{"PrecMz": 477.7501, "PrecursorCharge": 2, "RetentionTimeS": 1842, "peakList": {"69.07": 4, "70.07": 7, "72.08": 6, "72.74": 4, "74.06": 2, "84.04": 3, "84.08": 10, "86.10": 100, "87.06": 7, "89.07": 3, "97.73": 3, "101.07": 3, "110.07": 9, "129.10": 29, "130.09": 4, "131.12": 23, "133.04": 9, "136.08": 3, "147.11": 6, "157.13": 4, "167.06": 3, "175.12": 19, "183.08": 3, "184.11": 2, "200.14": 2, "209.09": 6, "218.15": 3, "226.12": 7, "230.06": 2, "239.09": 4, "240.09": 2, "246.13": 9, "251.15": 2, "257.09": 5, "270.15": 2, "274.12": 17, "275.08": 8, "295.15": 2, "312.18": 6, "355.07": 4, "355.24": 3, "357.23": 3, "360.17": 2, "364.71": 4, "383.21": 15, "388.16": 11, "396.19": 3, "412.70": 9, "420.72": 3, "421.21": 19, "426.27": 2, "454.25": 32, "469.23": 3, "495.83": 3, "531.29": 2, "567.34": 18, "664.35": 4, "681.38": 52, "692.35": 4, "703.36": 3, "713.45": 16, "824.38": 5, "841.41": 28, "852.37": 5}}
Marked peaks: {"immonium L/I": 86.10, "immonium N": 87.06, "immonium H": 110.07, "immonium C(cam)": 133.04, "y1": 175.12, "a2": 246.13, "b2": 274.12, "internal C[+57.0215]N": 275.08, "y2-17": 295.15, "y2": 312.18, "a3": 360.17, "y3": 383.21, "b3": 388.16, "y7-17^2": 412.70, "y7^2": 421.21, "y4": 454.25, "prec-17^2": 469.23, "y5": 567.34, "y6-17": 664.35, "y6": 681.38, "y7-17": 824.38, "y7": 841.41}
Possible identities:
  IC[+57.0215]NLAAHR | very strong, 99%
Modified residues: carbamidomethylation on C2 | Theoretical neutral mass: 953.4865 Da | Bonds covered: 7 of 7 | Protein's organism: Drosophila melanogaster | Order taken from the database: none

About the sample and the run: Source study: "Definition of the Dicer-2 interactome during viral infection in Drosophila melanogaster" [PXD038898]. The material is from Drosophila melanogaster. Recorded for this sample: material: whole adult flies; extract: anti-GFP immunoprecipitate. For digestion, trypsin was used. Spectra from Q Exactive.